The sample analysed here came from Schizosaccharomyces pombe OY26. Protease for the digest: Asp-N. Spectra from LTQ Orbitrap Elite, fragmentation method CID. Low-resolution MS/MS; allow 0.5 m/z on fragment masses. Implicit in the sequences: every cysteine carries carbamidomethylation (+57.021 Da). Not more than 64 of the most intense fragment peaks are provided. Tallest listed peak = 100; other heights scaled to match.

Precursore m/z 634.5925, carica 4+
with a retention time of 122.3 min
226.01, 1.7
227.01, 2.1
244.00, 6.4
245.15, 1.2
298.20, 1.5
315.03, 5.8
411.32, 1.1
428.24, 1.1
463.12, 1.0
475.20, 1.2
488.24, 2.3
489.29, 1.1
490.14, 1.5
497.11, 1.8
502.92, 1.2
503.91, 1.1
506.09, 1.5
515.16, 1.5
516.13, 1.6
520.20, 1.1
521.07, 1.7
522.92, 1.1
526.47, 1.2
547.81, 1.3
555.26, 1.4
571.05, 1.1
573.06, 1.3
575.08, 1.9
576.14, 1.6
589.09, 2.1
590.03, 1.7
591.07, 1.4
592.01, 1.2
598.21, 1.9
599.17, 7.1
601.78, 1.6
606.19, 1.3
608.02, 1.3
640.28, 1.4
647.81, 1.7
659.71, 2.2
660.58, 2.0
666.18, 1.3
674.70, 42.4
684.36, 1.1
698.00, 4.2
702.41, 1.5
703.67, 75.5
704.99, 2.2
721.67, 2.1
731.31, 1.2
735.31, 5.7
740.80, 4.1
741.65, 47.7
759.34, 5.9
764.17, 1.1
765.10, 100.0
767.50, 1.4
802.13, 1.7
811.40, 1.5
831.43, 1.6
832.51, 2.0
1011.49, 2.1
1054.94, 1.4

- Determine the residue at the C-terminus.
  L/I = leucine or isoleucine.

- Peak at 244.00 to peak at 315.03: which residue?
  The match is alanine (A): gap 71.03, residue mass 71.04.

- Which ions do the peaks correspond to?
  {"244.00": "b2", "315.03": "b3", "488.24": "y4", "599.17": "y15³⁺", "674.70": "y17³⁺", "703.67": "y18³⁺", "721.67": "b13²⁺", "765.10": "y20³⁺", "832.51": "y14²⁺", "1011.49": "y17²⁺"}

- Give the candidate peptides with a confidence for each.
  DQALSPEMNTVKKYVETISRLL (0.99)

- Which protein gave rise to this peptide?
  Nucleoporin nup186 (nup186, P78847), residues 1621 to 1642.